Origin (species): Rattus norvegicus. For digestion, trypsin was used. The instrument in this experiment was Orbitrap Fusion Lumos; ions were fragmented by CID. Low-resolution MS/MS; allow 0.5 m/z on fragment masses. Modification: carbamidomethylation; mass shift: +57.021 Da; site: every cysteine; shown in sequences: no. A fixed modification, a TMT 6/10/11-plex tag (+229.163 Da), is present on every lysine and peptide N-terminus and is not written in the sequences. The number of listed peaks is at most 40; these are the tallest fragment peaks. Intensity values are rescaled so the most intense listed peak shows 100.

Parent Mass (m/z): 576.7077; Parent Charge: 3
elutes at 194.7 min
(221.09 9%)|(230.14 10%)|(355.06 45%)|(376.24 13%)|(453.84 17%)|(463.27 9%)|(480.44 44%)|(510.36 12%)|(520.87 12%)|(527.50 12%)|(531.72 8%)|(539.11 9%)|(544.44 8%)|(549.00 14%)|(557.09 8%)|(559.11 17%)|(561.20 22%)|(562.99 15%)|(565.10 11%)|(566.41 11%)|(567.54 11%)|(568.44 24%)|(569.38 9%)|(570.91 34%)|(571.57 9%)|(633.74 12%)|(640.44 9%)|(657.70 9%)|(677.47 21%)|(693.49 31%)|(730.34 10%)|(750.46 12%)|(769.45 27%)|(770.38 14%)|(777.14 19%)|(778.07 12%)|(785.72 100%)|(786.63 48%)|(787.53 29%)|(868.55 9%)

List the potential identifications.
IALLEVLSQKR
Confidence in the match: very high, 99%

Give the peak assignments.
m/z 480.44: y6^2+
m/z 527.50: b3
m/z 570.91: prec-H2O^3+
m/z 640.44: b4
m/z 693.49: y10^2+
m/z 769.45: b5
m/z 770.38: b5 iso1
m/z 868.55: b6

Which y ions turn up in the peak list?
y6 and y10.

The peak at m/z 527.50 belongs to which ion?
Ion: b3. m/z: 527.50. Corresponds to the first 3 residues (IAL), charge 1+.

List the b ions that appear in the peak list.
b3, b4, b5 and b6.